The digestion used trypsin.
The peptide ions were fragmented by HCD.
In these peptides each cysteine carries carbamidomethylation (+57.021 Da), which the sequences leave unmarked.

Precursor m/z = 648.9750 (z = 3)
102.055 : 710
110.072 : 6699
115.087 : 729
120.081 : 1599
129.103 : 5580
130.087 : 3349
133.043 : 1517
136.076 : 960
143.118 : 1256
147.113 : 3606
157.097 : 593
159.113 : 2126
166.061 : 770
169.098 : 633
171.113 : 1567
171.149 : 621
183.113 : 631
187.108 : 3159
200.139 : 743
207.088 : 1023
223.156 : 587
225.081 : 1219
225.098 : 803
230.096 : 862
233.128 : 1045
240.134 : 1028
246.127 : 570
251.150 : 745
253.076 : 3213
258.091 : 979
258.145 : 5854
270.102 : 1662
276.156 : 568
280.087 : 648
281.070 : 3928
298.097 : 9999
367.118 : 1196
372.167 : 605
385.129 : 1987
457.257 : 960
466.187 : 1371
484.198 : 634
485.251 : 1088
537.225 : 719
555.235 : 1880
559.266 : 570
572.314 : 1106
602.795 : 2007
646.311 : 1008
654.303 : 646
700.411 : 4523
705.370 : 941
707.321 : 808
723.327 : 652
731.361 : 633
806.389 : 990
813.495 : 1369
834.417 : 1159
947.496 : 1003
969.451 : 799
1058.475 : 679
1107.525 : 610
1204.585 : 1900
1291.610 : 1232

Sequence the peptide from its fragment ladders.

From precursor m/z 648.9750 and charge 3+, the neutral mass comes to 1943.903 Da.

y-ion series, C-terminus onward, starting at 19.018 (water plus a proton):
y1 147.113: +128.095 = K
y2 276.156: +129.043 = E
y? 705.370: +429.214 = an unresolved gap
y? 834.417: +129.047 = E
y? 947.496: +113.079 = L/I
y? 1107.525: +160.029 = C(+57.02)
y? 1204.585: +97.060 = P
y? 1291.610: +87.025 = S
Going from the last y ion to the whole peptide (MH+): 653.30 = an unresolved gap

The b series goes from the N-terminus, and its starting value is a proton (1.007):
b2 298.097: +297.090 = tentatively C(+57.02) + H, order unknown
b3 385.129: +87.032 = S
b4 484.198: +99.069 = V
b5 555.235: +71.037 = A
b6 654.303: +99.068 = V

Putting the steps together: [gap 297.090]SVAVSPCLE[gap 429.214]EK. This is not a full sequence. L = Leu or Ile.

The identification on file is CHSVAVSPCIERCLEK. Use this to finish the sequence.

C[Carbamidomethyl]H accounts for the 297.090 gap (calc. 297.090).
RC[Carbamidomethyl]L accounts for the 429.214 gap (calc. 429.216).
Total: 1943.902 Da calculated, 1943.903 Da from the precursor.

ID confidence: 0.99
Fragment annotation: y1 147.113, y2 276.156, y5 705.370, y6 834.417, y7 947.496, y8 1107.525, y9 1204.585, y9^2 602.795, y10 1291.610, y10^2 646.311, y12^2 731.361, b2 298.097, b3 385.129, b4 484.198, b5 555.235, b6 654.303, y1-18 129.103, y1-17 130.087, y2-18 258.145, b2-18 280.087, b3-18 367.118, b4-18 466.187, b5-18 537.225, b7-18 723.327, a1 133.043, a2 270.102, internal VA-28 143.118, internal SV-28 159.113, internal SV-18 169.098, internal VA 171.113, internal SV 187.108, internal HS-18 207.088, internal HS 225.098, internal PC-28 230.096, internal PC 258.091, internal CIER 559.266, Imm-E 102.055, Imm-H 110.072